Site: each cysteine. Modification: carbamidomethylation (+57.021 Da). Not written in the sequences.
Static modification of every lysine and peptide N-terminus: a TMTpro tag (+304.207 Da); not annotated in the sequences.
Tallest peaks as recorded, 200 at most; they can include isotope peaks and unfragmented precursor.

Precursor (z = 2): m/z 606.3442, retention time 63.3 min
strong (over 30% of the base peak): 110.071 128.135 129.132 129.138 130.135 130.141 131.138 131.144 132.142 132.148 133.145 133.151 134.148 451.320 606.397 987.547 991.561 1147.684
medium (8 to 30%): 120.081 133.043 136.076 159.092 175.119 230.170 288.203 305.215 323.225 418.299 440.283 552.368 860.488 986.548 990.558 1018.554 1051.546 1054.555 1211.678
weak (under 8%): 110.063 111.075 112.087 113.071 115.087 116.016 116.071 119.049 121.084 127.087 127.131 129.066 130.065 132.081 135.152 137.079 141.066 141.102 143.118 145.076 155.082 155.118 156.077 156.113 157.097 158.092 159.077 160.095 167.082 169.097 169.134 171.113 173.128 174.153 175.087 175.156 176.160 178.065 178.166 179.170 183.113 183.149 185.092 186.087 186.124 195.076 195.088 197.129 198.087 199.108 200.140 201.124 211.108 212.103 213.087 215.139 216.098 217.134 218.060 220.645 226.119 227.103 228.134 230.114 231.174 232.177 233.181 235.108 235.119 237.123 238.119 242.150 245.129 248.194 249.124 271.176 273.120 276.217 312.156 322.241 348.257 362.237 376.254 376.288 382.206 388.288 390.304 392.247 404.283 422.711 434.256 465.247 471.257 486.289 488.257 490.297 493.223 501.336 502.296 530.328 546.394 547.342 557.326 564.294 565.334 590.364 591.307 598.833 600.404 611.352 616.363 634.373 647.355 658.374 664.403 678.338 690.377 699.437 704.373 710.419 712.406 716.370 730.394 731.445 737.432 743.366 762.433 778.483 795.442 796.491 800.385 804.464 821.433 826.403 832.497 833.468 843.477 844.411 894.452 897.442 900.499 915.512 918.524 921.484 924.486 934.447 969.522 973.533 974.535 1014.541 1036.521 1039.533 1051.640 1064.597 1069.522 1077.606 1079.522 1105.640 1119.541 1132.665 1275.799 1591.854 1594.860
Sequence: LM[+15.9949]VMEIR (fairly high)
Theoretical neutral mass: 1210.6738 Da; Error: +0.0 ppm; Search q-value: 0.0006; Order not shown by the fragments: none
Interpreted peaks: 112.087 is immonium R-NH3, 127.131 is reporter, 128.135 is reporter, 129.132 is reporter, 129.138 is reporter, 130.135 is reporter, 130.141 is reporter, 131.138 is reporter, 131.144 is reporter, 132.142 is reporter, 132.148 is reporter, 133.145 is reporter, 133.151 is reporter, 134.148 is reporter, 135.152 is reporter, 158.092 is y1-NH3, 175.119 is y1, 271.176 is y2-NH3, 288.203 is y2, 305.215 is tag ion, 390.304 is a1, 418.299 is b1, 501.336 is b2-CH4SO, 565.334 is b2, 600.404 is b3-CH4SO, 647.355 is y5, 664.403 is b3, 730.394 is y6-CH4SO, 731.445 is b4-CH4SO, 795.442 is b4, 860.488 is b5-CH4SO, 924.486 is b5, 1211.678 is prec

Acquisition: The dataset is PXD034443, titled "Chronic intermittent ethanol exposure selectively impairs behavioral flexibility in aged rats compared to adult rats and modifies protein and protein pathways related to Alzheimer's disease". The biological material was derived from Rattus norvegicus. Experimental condition: material: hippocampus; time: aged (70 weeks old at start); tmt mix: ethanol gavage and water gavage rats; fraction: 7. Proteolysis was carried out with trypsin. The data come from Q Exactive HF.